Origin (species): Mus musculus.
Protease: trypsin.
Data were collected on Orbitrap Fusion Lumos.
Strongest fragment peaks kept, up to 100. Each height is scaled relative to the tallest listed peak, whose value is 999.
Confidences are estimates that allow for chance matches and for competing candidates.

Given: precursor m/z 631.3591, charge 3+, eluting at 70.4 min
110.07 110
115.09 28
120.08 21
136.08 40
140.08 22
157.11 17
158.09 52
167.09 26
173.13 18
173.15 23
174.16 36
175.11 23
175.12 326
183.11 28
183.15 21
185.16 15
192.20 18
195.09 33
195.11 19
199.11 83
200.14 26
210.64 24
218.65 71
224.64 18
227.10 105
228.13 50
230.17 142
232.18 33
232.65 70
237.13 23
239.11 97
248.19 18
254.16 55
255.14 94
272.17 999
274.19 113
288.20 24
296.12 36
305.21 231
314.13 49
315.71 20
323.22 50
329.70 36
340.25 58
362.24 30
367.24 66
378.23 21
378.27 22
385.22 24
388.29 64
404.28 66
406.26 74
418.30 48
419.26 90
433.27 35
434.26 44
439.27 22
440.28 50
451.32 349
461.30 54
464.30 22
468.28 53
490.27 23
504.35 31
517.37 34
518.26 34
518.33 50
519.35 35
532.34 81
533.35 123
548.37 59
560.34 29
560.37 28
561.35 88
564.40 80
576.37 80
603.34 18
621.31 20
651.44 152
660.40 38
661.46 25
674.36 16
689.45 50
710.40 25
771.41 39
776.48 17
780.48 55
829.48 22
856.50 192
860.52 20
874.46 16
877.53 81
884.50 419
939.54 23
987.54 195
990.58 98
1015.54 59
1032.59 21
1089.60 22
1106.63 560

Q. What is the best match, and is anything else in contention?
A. LPRPPPPEMPESLK[+304.2071]
Confidence: secure

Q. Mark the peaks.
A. 272.17 is b5-H2O++, 884.50 is b8, 451.32 is y1, 175.12 is b3-H2O++, 305.21 is cleaved tag, 987.54 is a9, 856.50 is a8, 651.44 is y3, 533.35 is a5, 561.35 is b5, 877.53 is y5, 564.40 is y2, 232.65 is b4++, 367.24 is b3, 1015.54 is b9, 780.48 is y4, 314.13 is int(PES), 296.12 is int(PES-H2O), 329.70 is b6++, 518.26 is int(PPPPE), 464.30 is b4, 439.27 is y5++, 378.23 is b7++, 183.15 is a2

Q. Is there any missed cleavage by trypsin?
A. None.

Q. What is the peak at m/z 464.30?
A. m/z 464.30 = b4; the first 4 residues (LPRP), charge 1+.

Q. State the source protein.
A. Solute carrier family 25 member 3 (Slc25a3, Q8VEM8), residues 337 to 350.